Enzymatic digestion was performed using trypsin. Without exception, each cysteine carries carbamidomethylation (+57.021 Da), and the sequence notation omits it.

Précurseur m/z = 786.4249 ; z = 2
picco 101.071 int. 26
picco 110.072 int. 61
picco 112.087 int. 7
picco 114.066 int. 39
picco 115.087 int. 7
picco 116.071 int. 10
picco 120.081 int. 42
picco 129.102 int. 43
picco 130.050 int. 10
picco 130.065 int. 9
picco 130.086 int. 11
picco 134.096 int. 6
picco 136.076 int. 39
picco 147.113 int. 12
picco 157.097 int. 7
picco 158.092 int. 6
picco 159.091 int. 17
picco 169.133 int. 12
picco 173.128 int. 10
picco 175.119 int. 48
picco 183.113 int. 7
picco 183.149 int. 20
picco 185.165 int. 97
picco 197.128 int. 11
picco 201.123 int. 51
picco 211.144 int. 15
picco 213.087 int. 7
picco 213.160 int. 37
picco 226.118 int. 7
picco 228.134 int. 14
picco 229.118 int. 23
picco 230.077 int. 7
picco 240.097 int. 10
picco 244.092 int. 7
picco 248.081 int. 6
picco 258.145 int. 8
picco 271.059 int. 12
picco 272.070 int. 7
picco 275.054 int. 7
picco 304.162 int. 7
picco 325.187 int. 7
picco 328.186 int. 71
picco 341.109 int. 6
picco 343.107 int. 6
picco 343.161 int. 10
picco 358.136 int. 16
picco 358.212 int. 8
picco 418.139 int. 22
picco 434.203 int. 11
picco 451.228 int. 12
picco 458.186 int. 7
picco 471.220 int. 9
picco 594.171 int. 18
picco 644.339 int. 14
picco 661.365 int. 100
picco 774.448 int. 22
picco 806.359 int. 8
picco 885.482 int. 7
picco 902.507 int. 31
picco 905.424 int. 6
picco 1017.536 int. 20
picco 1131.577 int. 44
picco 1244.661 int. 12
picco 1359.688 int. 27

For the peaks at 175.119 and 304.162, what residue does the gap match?
A difference of 129.043 is observed; it matches glutamate (E), residue mass 129.043.

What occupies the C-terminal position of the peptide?
R (arginine).

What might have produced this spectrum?
1. VIDINDQIPIFER: 99%

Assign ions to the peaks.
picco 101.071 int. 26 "imm(Q)"
picco 110.072 int. 61 "?"
picco 112.087 int. 7 "imm(R-NH3)"
picco 114.066 int. 39 "?"
picco 115.087 int. 7 "?"
picco 116.071 int. 10 "?"
picco 120.081 int. 42 "imm(F)"
picco 129.102 int. 43 "?"
picco 130.050 int. 10 "?"
picco 130.065 int. 9 "?"
picco 130.086 int. 11 "?"
picco 134.096 int. 6 "?"
picco 136.076 int. 39 "?"
picco 147.113 int. 12 "?"
picco 157.097 int. 7 "?"
picco 158.092 int. 6 "y(1)-NH3"
picco 159.091 int. 17 "?"
picco 169.133 int. 12 "?"
picco 173.128 int. 10 "?"
picco 175.119 int. 48 "y(1)"
picco 183.113 int. 7 "?"
picco 183.149 int. 20 "int. IP-CO"
picco 185.165 int. 97 "a(2)"
picco 197.128 int. 11 "?"
picco 201.123 int. 51 "int. ID-CO"
picco 211.144 int. 15 "int. IP"
picco 213.087 int. 7 "?"
picco 213.160 int. 37 "b(2)"
picco 226.118 int. 7 "?"
picco 228.134 int. 14 "int. IN"
picco 229.118 int. 23 "int. ID"
picco 230.077 int. 7 "int. ND"
picco 240.097 int. 10 "?"
picco 244.092 int. 7 "int. DQ"
picco 248.081 int. 6 "?"
picco 258.145 int. 8 "?"
picco 271.059 int. 12 "?"
picco 272.070 int. 7 "?"
picco 275.054 int. 7 "?"
picco 304.162 int. 7 "y(2)"
picco 325.187 int. 7 "?"
picco 328.186 int. 71 "b(3)"
picco 341.109 int. 6 "?"
picco 343.107 int. 6 "?"
picco 343.161 int. 10 "int. DIN"
picco 358.136 int. 16 "int. NDQ"
picco 358.212 int. 8 "int. PIF"
picco 418.139 int. 22 "?"
picco 434.203 int. 11 "y(3)-NH3"
picco 451.228 int. 12 "y(3)"
picco 458.186 int. 7 "int. DIND"
picco 471.220 int. 9 "int. INDQ"
picco 594.171 int. 18 "?"
picco 644.339 int. 14 "y(5)-NH3"
picco 661.365 int. 100 "y(5)"
picco 774.448 int. 22 "y(6)"
picco 806.359 int. 8 "?"
picco 885.482 int. 7 "y(7)-NH3"
picco 902.507 int. 31 "y(7)"
picco 905.424 int. 6 "?"
picco 1017.536 int. 20 "y(8)"
picco 1131.577 int. 44 "y(9)"
picco 1244.661 int. 12 "y(10)"
picco 1359.688 int. 27 "y(11)"

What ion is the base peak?
That's y(5) at m/z 661.365, in other words the last 5 residues (PIFER), charge 1+.

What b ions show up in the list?
b2 and b3.